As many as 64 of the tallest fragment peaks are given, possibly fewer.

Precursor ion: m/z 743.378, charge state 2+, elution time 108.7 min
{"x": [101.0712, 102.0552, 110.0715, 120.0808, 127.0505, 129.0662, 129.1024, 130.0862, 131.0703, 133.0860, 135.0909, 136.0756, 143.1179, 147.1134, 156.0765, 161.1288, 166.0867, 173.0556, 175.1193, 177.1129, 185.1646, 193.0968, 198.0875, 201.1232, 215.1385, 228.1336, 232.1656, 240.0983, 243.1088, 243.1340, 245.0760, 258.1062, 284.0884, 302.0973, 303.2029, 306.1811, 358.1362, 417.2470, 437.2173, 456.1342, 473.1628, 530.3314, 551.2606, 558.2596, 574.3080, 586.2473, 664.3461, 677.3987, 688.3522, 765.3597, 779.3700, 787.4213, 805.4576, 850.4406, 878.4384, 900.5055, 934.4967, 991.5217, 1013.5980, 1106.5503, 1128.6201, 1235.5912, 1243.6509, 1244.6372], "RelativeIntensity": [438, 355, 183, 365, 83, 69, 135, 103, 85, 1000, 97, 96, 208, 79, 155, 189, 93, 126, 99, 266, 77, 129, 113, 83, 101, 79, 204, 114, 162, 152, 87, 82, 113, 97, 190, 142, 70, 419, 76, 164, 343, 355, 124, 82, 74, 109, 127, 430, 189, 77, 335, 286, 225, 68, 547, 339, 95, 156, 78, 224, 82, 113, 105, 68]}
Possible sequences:
#1 [Carbamidomethyl]-ANDDIIVNWVNR - 85%
Modifications: carbamidomethylation on the N-terminus; Elemental formula: C64H100N20O21; Explained intensity: 23%; Bonds covered: 9 of 11; Protein match: Plastin-3 (PLS3, P13797); Organism: Homo sapiens; Residues whose order the peaks leave open: W9-N11
Matched peaks:
175.12,y1
574.31,y4
688.35,y5
787.42,y6
900.51,y7
1013.60,y8
1128.62,y9
1243.65,y10
129.07,b1
243.11,b2
358.14,b3
473.16,b4
586.25,b5
456.13,b4-NH3
101.07,a1

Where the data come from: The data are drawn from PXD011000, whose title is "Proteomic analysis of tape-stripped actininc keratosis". Sample species: Homo sapiens. Experimental condition: material: skin stratum corneum (tape strip); clinical group: actinic keratosis lesion. Digestion of the proteins employed trypsin. Peptides were fragmented with HCD and the spectra were recorded on Q Exactive.